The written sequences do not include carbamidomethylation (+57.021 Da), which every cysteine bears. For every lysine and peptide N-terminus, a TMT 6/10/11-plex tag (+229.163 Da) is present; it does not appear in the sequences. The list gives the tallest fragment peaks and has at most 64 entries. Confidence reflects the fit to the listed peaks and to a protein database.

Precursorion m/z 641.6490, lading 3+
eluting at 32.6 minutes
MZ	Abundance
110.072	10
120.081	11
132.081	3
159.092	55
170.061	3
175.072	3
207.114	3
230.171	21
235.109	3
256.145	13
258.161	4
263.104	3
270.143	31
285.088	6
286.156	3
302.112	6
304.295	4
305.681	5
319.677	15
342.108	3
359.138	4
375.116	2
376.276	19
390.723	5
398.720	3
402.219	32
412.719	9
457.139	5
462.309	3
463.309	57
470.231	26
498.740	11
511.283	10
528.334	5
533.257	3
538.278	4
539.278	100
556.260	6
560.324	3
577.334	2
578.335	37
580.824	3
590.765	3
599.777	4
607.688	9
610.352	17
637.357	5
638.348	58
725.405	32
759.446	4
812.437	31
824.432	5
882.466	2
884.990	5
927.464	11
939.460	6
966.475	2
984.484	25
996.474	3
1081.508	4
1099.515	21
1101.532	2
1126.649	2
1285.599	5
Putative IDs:
1. GDHVWDGN[Deamidated]SFDSK (0.99)
Modified residues: deamidation on N8
Elemental formula: C79[13C]8H125N19[15N]2O28
Calculated mass: 1921.9212 Da
Mass error: +2.1 ppm
Share of listed intensity explained: 87%
Backbone bonds with an ion: 11 of 12
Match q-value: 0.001
From protein: Peptidylglycine alpha-amidating monooxygenase (Pam, P14925)
Protein positions: 534-546
Observed mass: 1921.925 Da
Annotation: y1 +K (376.28), y2 +S (463.31), y3 +D (578.34), y4 +F (725.41), y5 +S (812.44), y6 +N[Deamidated] (927.46), y7 +G (984.48), y8 +D (1099.52), y9 +W (1285.60), b2 +GD (402.22), b3 +H (539.28), b3^2 (270.14), b4 +V (638.35), b4^2 (319.68), b5 +W (824.43), b5^2 (412.72), b6 +D (939.46), b6^2 (470.23), b7 +G (996.47), b7^2 (498.74), b8^2 +N[Deamidated] (556.26), b9^2 +S (599.78), y3-H2O (560.32), y7-H2O (966.48), y8-H2O (1081.51), b9-H2O^2 (590.77), a3 (511.28), a4 (610.35), internal-SF-CO (207.11), internal-SF (235.11), internal-VW-CO (258.16), internal-FD (263.10), internal-VW (286.16), internal-WD (302.11), internal-WDG (359.14), internal-DGN[Deamidated]S (375.12), imm. H (110.07), imm. F (120.08), imm. W (159.09), tag ion (230.17)

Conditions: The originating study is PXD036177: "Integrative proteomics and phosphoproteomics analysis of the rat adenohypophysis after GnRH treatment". Sample organism: Rattus norvegicus. Proteolysis: trypsin. Instrument = Q Exactive HF; fragmentation = HCD.